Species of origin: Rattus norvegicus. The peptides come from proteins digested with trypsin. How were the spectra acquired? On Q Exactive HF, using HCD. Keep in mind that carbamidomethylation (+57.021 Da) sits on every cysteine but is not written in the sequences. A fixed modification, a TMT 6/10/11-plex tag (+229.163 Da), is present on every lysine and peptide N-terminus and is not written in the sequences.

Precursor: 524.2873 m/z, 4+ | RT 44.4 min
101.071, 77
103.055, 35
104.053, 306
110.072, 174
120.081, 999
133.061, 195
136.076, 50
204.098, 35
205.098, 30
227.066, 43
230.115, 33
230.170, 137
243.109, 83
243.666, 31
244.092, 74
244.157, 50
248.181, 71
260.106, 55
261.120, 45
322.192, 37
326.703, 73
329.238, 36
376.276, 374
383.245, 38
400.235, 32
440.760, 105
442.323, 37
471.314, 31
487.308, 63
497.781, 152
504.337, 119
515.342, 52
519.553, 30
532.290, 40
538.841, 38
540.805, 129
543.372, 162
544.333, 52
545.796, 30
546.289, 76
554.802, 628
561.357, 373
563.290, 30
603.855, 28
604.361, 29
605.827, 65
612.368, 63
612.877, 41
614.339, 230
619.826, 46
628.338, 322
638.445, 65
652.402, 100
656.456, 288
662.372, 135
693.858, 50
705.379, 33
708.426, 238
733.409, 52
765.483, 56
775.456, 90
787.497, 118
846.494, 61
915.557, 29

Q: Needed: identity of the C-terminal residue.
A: K, lysine.

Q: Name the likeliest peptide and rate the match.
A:
1. AITHLN[+0.9840]NNFMFGQK 0.85
2. AITHLNN[+0.9840]NFMFGQK 0.15
These differ only in where the modification sits.

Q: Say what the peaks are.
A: 101.071 immonium Q; 104.053 immonium M; 110.072 immonium H; 120.081 immonium F; 205.098 int. FG; 230.170 tag ion; 244.157 y2-NH3 2+; 326.703 b4 2+; 376.276 y1; 383.245 b5 2+; 440.760 b6 2+; 487.308 y2-NH3; 497.781 b7 2+; 504.337 y2; 515.342 b3; 544.333 y3-NH3; 545.796 b8-H2O 2+; 546.289 b8-NH3 2+; 554.802 b8 2+; 561.357 y3; 619.826 b9-NH3 2+; 628.338 b9 2+; 652.402 b4; 693.858 b10 2+; 708.426 y4; 765.483 b5

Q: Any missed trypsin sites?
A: No missed sites.

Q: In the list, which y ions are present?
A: y1, y2, y3 and y4.